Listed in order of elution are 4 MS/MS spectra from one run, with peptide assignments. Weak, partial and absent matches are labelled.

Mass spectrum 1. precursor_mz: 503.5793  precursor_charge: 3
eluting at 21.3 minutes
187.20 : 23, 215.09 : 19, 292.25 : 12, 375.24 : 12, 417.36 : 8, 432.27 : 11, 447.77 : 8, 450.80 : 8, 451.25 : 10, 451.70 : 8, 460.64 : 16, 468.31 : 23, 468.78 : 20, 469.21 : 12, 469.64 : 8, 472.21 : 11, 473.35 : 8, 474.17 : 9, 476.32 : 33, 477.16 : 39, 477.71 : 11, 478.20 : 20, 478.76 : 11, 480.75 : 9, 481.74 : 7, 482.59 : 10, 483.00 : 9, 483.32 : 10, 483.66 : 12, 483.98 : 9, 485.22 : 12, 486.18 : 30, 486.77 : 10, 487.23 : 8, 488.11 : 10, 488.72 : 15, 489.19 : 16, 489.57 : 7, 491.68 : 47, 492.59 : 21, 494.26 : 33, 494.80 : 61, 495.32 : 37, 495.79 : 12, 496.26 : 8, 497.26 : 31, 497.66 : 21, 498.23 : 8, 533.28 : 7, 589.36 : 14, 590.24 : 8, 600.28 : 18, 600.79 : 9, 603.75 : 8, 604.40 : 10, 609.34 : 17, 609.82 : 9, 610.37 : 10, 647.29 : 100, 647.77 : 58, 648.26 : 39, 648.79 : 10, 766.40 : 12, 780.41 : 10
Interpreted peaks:
m/z 292.25: b2
m/z 375.24: y3
m/z 460.64: b7++
m/z 476.32: y4
m/z 589.36: y5
m/z 609.34: y10++
Peptide call: YKPESEE(cam)LTAER
ID confidence: less likely, 15%
Also possible: YKPESE(cam)ELTAER - less likely, 15%; other - more likely than not, 70%
Observed mass: 1507.716 Da

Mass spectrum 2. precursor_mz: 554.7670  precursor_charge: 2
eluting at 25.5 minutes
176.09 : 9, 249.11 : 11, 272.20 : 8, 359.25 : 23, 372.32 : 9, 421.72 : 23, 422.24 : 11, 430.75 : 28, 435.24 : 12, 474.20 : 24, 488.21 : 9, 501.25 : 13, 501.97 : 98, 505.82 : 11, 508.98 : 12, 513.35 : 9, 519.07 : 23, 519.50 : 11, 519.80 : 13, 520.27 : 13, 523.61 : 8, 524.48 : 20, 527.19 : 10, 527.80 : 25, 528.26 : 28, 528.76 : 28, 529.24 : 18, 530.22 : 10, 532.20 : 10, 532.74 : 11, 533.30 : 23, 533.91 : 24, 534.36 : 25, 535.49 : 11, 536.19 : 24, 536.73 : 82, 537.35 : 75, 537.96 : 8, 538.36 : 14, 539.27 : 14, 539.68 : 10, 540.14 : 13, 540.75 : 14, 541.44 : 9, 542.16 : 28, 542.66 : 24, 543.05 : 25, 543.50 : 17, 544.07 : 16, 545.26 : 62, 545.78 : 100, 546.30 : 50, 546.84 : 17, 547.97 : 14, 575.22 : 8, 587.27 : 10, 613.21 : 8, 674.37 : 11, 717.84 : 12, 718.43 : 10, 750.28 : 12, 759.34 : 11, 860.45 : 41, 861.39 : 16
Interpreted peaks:
m/z 249.11: b2
m/z 272.20: y2
m/z 359.25: y3
m/z 474.20: y4
m/z 545.78: precursor-H2O++
m/z 587.27: y5
m/z 750.28: b6
m/z 759.34: y6
m/z 860.45: y7
m/z 861.39: y7 isotope
Peptide call: FTTD(cam)LDSPR
ID confidence: highly likely, 90%
Cleavages seen: 6 of 8
Observed mass: 1107.519 Da
Order not fixed by the main ion series: F1-T2, P8-R9

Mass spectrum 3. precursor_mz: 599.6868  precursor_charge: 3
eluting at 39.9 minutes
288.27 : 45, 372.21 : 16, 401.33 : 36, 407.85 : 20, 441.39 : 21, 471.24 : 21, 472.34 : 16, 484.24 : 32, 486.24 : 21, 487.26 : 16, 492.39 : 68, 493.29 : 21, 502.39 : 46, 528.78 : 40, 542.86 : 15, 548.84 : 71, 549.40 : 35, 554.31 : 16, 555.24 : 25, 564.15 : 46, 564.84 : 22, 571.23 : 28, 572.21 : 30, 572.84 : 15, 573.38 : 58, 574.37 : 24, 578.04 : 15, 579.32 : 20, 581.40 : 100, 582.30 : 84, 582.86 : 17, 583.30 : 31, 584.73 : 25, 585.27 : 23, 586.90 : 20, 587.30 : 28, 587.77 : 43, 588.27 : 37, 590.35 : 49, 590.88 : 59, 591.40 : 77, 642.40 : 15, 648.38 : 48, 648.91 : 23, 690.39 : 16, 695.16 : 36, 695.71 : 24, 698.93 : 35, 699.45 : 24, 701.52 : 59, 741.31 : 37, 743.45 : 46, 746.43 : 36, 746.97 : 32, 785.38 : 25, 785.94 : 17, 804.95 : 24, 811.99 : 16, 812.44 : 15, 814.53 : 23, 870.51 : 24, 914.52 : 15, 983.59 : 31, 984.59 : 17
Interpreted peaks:
m/z 288.27: y2
m/z 401.33: y3
m/z 407.85: y7++
m/z 492.39: b8++
m/z 502.39: y4
m/z 528.78: y9++
m/z 548.84: b9++
m/z 573.38: y5
m/z 574.37: y5 isotope
m/z 642.40: b5
m/z 648.38: b11++
m/z 698.93: b12++
m/z 701.52: y6
m/z 811.99: b14++
m/z 814.53: y7
m/z 870.51: b7
m/z 983.59: b8
m/z 984.59: b8 isotope
Peptide call: KE(cam)VEVVEIIQATIIR
ID confidence: less likely, 15%
Also possible: KEVE(cam)VVEIIQATIIR - less likely, 15%; K(cam)EVEVVEIIQATIIR - less likely, 15%; (cam)-KEVEVVEIIQATIIR - less likely, 15%; other - about even, 40%
Observed mass: 1796.039 Da

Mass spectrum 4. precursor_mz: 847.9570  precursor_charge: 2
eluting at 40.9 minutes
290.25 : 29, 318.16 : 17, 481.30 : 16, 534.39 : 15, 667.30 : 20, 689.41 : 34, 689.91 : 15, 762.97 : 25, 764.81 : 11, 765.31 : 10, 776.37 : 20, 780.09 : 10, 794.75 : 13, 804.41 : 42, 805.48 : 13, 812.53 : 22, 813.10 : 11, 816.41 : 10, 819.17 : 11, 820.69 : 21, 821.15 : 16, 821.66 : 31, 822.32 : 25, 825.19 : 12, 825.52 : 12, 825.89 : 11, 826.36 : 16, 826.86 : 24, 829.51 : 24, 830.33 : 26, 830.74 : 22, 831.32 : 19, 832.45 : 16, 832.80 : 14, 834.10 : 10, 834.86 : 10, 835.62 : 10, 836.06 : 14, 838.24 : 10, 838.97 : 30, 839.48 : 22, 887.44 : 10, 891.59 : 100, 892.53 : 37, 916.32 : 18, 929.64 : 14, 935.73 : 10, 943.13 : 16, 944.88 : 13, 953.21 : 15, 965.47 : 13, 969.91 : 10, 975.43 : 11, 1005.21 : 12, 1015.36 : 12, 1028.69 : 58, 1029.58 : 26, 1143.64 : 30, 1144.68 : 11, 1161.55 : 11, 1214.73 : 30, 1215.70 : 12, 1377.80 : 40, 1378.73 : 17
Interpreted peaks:
m/z 290.25: a2
m/z 318.16: b2
m/z 481.30: b3
m/z 534.39: y4
m/z 667.30: b5
m/z 689.41: y11++
m/z 762.97: y12++
m/z 776.37: a6
m/z 804.41: b6
m/z 805.48: b6 isotope
m/z 838.97: precursor-H2O++
m/z 891.59: y7
m/z 892.53: y7 isotope
m/z 1028.69: y8
m/z 1029.58: y8 isotope
m/z 1143.64: y9
m/z 1144.68: y9 isotope
m/z 1161.55: b9
m/z 1214.73: y10
m/z 1215.70: y10 isotope
m/z 1377.80: y11
m/z 1378.73: y11 isotope
Peptide call: (cam)-LFYADHPFIFLVR
ID confidence: highly likely, 85%
Also possible: other - less likely, 15%
Cleavages seen: 7 of 12
Observed mass: 1693.899 Da
Order not fixed by the main ion series: P7-I9, F10-R13

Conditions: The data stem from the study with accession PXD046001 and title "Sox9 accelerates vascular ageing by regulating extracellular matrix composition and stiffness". The biological source of the sample is Homo sapiens. Sample details: strain: primary aortic vascular smooth muscle cells; material: decellularized extracellular matrix; genotype: Sox9 overexpression; treatment: EGFP-CMV-Sox9 adenovirus; cell state: young (early passage). Digestion was done with trypsin. The peptides were measured on Orbitrap Fusion Lumos. The fragment scans are low resolution (about ±0.5 m/z).